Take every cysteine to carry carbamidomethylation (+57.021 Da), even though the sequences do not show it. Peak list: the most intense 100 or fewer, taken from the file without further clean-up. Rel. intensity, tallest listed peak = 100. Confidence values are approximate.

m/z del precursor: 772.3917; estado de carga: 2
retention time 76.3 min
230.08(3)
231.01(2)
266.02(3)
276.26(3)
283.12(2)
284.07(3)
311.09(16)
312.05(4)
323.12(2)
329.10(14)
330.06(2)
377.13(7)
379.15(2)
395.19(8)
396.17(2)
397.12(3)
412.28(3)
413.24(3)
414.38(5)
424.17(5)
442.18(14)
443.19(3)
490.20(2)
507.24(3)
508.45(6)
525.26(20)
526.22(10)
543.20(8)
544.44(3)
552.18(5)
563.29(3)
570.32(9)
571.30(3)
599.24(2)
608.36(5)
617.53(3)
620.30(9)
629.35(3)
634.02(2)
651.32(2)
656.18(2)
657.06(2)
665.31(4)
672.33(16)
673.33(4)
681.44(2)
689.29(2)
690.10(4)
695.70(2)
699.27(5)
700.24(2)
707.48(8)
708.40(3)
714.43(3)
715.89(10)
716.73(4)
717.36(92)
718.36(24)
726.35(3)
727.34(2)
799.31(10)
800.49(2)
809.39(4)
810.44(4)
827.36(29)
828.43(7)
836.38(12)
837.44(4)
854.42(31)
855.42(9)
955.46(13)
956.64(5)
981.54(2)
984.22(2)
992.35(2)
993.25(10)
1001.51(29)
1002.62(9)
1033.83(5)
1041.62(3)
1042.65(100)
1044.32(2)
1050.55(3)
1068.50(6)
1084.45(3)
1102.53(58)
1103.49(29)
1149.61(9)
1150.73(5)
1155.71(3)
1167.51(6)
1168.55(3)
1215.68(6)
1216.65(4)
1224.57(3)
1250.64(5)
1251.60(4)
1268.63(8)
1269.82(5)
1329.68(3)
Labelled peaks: y7 at 717.36, y10 at 1102.53, y8 at 854.42, b7 at 827.36, y9 at 1001.51, y10 iso1 at 1103.49, y7 iso1 at 718.36, b5-H2O at 525.26, b3-H2O at 311.09, b6-H2O at 672.33, b4 at 442.18, b3 at 329.10, y8-H2O at 836.38, y13 2+ at 715.89, b11-H2O at 1149.61, y9 iso1 at 1002.62, y8 iso1 at 855.42, y6 at 620.30, b12 at 1268.63, b5 at 543.20, b7 iso1 at 828.43, y3 at 377.13, y11 at 1215.68, b11 at 1167.51, b10 at 1068.50, b12 iso1 at 1269.82, b11-H2O iso1 at 1150.73, b12-H2O at 1250.64, b4-H2O at 424.17, b7-NH3 at 810.44, b7-H2O at 809.39, y11 iso1 at 1216.65, b10-H2O at 1050.55, y2 at 276.26, b11 iso1 at 1168.55, y5 at 563.29, y12 at 1329.68, y10-H2O at 1084.45, b4 iso1 at 443.19, b9 at 981.54
Leading candidate: [Acetyl]-ATNITFHPGSVTKE (prob. 99%)
Mods: acetylation on the N-terminus; Calculated mass: 1542.7678 Da; Error: +0.7 ppm; Backbone bonds with an ion: 12 of 13; From protein: Adenylyl-sulfate kinase (met14, Q9P7G9); Residues: 2-15; Species: Schizosaccharomyces pombe; Neutral mass: 1542.769 Da

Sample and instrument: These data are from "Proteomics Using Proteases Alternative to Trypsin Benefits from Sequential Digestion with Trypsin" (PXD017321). Species: Schizosaccharomyces pombe OY26. Sample conditions: strain: oy26; material: whole cell lysate; extract: in-gel digest with GluC. Protein digestion was performed with Glu-C. Instrument: LTQ Orbitrap Elite; fragmentation: CID. The fragment scans are low resolution (about ±0.5 m/z).